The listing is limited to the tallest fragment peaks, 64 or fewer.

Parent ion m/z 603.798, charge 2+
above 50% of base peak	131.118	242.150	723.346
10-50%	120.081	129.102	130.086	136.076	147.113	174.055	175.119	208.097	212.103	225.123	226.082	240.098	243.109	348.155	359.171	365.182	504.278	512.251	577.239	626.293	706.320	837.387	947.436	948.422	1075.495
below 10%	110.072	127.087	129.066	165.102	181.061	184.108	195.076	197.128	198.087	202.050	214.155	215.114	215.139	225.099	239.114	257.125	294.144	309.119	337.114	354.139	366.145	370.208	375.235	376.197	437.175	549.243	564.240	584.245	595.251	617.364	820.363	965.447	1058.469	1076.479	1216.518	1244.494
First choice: LQQNPNFW[Dioxidation]K
ID confidence: 0.90
Runners-up: n/a
Modifications: dioxidation on W8 | Chemical formula: C55H79N15O16 | Calculated mass: 1205.5829 Da | Matched intensity: 60% | Backbone bonds with an ion: 7 of 8 | Precursor neutral mass: 1205.581 Da
Peak assignments: 120.081 is immonium F | 129.102 is y1-H2O | 130.086 is y1-NH3 | 147.113 is y1 | 184.108 is NP-CO internal | 212.103 is NP internal | 214.155 is a2 | 215.114 is QN-CO internal | 225.123 is b2-NH3 | 242.150 is b2 | 243.109 is QN internal | 257.125 is QQ internal | 348.155 is y2-NH3 | 359.171 is PNF internal | 365.182 is y2 | 366.145 is FW[Dioxidation] internal | 370.208 is b3 | 512.251 is y3 | 577.239 is PNFW[Dioxidation] internal | 626.293 is y4 | 706.320 is y5-NH3 | 723.346 is y5 | 820.363 is y6-NH3 | 837.387 is y6 | 948.422 is y7-NH3 | 965.447 is y7 | 1076.479 is y8-NH3

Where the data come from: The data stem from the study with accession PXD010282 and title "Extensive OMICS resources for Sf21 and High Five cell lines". Species listed for the study: Spodoptera frugiperda and Trichoplusia ni. The sample: strain: Sf21; material: cells; extract: tryptic peptides, high pH reversed-phase prefractionated; method: MaxQuant Andromeda peak list, HCD FTMS. Peptides were produced with trypsin as the protease. Charge deconvolution was applied to those fragments whose charge was readable.